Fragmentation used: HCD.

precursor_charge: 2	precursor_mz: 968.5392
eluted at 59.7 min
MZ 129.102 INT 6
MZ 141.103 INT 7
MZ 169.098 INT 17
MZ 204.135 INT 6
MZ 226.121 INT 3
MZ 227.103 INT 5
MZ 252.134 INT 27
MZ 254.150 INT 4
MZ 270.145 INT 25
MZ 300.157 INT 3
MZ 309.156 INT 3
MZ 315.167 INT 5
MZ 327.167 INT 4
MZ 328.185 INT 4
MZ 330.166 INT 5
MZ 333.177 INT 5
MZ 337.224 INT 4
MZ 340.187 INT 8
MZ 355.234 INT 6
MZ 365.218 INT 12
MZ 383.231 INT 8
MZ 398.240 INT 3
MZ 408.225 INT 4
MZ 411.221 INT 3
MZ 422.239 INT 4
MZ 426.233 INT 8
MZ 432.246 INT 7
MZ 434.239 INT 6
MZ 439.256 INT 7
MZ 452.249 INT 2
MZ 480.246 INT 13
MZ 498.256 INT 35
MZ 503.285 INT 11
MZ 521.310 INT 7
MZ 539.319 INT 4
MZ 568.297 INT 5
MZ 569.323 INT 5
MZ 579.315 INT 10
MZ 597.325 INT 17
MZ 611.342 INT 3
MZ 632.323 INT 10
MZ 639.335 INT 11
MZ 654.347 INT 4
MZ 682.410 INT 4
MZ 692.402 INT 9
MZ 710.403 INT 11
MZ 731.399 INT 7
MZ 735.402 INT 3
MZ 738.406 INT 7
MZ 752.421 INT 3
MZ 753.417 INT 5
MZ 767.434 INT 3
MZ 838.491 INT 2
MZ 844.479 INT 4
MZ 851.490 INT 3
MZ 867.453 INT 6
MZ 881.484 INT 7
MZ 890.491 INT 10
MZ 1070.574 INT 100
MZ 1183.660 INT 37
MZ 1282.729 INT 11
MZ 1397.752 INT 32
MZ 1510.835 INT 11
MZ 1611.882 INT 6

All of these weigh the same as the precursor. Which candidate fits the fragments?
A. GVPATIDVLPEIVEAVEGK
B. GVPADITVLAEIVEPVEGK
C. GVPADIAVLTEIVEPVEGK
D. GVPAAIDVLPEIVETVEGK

A, namely GVPATIDVLPEIVEAVEGK. The number of matched b and y ions is 19 for A, 12 for B, 7 for C and 6 for D.

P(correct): 0.99
Marked peaks: y(2) at 204.135, y(3) at 333.177, y(4) at 432.246, y(5) at 503.285, y(6) at 632.323, y(7) at 731.399, y(8) at 844.479, y(10) at 1070.574, y(11) at 1183.660, y(12) at 1282.729, y(13) at 1397.752, y(14) at 1510.835, y(15) at 1611.882, y(17)++ at 890.491, b(3) at 254.150, b(5) at 426.233, b(6) at 539.319, b(7) at 654.347, b(8) at 753.417, y(3)-H2O at 315.167, y(17)-H2O++ at 881.484, b(5)-H2O at 408.225, b(6)-H2O at 521.310, b(8)-H2O at 735.402, a(2) at 129.102, a(5) at 398.240, int PA-CO at 141.103, int PA at 169.098, int PE at 227.103, int PAT-H2O at 252.134, int PAT at 270.145, int VEA at 300.157, int IDV at 328.185, int TID at 330.166, int LPE at 340.187, int PATI at 383.231, int VLPE at 439.256, int PATID at 498.256, int PEIVE at 568.297, int PATIDV at 597.325, int PEIVEA at 639.335